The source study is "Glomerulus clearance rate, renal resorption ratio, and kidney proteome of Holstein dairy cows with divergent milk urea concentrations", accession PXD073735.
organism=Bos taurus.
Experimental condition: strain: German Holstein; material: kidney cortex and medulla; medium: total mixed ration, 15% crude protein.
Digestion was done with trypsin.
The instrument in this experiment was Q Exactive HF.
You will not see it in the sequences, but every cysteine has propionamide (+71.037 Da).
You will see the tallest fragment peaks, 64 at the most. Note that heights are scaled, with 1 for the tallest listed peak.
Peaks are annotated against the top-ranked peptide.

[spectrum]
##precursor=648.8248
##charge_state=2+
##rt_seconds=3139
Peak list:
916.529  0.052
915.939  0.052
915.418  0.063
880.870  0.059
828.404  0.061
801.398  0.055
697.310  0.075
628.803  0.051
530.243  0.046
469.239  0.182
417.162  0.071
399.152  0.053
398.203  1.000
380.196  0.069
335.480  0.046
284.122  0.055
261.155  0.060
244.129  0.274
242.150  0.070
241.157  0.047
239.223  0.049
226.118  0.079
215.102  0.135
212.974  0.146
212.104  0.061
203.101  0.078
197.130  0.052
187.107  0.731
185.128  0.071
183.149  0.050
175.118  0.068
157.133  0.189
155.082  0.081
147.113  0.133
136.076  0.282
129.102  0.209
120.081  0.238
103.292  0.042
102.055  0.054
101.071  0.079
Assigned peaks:
imm(Q) 101.071
imm(E) 102.055
int PG 155.082
int LA-CO 157.133
int LA 185.128
y2 187.107
a2 203.101
int PGG 212.104
y3-H2O 226.118
int QL 242.150
y3 244.129
b3-H2O 284.122
y5 398.203
b4-H2O 399.152
b4 417.162
y6 469.239
b5 530.243
b7-H2O 697.310
b8 828.404
Best candidate: TEADLGQLAPGGPA - strong
Mods: none | Precursor error: -0.5 ppm | Intensity explained: 63% | Species: Bos taurus | Residues the ladder does not order: T1-D4, G6-L8, P10-G11, P13-A14